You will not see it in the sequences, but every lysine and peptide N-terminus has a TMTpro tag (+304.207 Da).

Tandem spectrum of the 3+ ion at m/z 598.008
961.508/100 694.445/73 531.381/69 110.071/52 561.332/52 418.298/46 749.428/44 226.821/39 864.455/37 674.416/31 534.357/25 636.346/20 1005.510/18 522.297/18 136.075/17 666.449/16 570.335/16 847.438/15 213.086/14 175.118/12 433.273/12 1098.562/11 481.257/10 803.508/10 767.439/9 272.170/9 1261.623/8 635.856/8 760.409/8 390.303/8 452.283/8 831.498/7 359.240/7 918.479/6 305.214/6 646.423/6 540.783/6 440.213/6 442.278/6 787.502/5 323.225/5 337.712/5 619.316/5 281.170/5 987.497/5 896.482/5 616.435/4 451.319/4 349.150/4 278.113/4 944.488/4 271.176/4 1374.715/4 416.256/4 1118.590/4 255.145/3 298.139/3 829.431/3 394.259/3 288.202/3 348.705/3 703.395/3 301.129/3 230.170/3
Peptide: LIYHPDINYALR - 99%
Formula: C78[13C]7H131N19[15N]2O21
Monoisotopic mass: 1791.0004 Da
Share of listed intensity explained: 66%
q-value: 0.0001
Residues whose order the peaks leave open: none
Peak identities: imm. H at 110.071 | imm. Y at 136.075 | y1 at 175.118 | internal-PD at 213.086 | y2-NH3 at 271.176 | internal-NY at 278.113 | y2 at 288.202 | internal-YH at 301.129 | intact tag at 305.214 | internal-NYA at 349.150 | y3 at 359.240 | a1 at 390.303 | b4²⁺ at 416.256 | b1 at 418.298 | internal-PDIN at 440.213 | y8²⁺ at 481.257 | y4 at 522.297 | b2 at 531.381 | y9-H2O²⁺ at 540.783 | y5-NH3 at 619.316 | b8²⁺ at 635.856 | y5 at 636.346 | a3 at 666.449 | b3 at 694.445 | y6 at 749.428 | a4 at 803.508 | b4 at 831.498 | y7 at 864.455 | y8-NH3 at 944.488 | y8 at 961.508 | y9 at 1098.562 | y10 at 1261.623 | y11 at 1374.715

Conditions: Proteins were proteolysed with trypsin. What were the spectra measured on? Orbitrap Fusion Lumos.